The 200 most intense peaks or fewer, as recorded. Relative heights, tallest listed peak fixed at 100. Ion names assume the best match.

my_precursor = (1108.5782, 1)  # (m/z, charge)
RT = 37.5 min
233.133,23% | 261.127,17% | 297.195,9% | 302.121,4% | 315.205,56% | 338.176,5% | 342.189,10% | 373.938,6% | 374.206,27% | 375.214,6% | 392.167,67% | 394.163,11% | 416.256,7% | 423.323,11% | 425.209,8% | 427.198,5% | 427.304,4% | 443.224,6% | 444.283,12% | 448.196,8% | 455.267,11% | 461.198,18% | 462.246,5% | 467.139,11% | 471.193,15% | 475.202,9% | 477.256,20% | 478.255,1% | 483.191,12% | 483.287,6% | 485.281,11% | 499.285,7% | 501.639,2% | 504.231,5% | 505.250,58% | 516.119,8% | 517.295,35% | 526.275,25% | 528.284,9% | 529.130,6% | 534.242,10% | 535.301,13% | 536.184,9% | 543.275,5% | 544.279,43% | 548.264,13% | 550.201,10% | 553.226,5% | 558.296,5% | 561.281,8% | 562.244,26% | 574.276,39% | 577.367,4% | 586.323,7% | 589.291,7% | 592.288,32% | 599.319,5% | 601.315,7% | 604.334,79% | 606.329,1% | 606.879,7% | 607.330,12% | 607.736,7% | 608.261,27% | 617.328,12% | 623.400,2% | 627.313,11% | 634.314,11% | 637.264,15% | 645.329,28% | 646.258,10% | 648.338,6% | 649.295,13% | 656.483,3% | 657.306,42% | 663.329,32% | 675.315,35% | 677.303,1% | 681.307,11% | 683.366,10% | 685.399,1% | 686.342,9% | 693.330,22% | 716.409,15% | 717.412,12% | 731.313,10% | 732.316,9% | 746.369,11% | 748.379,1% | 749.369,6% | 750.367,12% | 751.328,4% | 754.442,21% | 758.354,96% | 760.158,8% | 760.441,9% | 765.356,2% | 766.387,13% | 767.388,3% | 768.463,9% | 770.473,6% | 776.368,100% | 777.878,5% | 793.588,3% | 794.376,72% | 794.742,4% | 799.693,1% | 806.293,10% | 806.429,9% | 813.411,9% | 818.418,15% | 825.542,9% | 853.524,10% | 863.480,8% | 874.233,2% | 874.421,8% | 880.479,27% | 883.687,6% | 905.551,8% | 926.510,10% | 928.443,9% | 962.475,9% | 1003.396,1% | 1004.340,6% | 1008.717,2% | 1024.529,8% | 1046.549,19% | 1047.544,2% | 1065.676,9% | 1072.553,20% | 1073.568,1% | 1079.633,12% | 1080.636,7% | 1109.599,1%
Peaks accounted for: 297.195 is y3-H2O, 315.205 is y3, 374.206 is int. PYI, 375.214 is int. PYI isotope, 392.167 is b3, 416.256 is y4, 477.256 is a4, 478.255 is a4 isotope, 499.285 is y5-H2O, 505.250 is b4, 517.295 is y5, 574.276 is b5-H2O, 586.323 is y6-H2O, 592.288 is b5, 604.334 is y6, 675.315 is b6-H2O, 693.330 is b6, 766.387 is a7, 767.388 is a7 isotope, 776.368 is b7-H2O, 794.376 is b7, 880.479 is y8, 962.475 is b9
Call: MPYISTTPAK
Assignment confidence: very strong, 99%
PTMs: none
Calculated monoisotopic mass: 1107.5634 Da
Bonds covered: 7 of 9
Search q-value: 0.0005
Protein: Integrin beta-1 (ITGB1, P05556)
Protein positions: 193-202
Organism: Homo sapiens
Residues the ladder does not order: M1-P2, P8-A9

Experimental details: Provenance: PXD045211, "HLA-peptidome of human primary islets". Source species: Homo sapiens. The sample: material: pancreatic islets; clinical group: non-diabetic donor; treatment: none (untreated); extract: HLA class I-bound peptides (W6/32 immunoprecipitation). No digest: the peptides were measured without adding a protease. Mass spectrometer used: timsTOF SCP.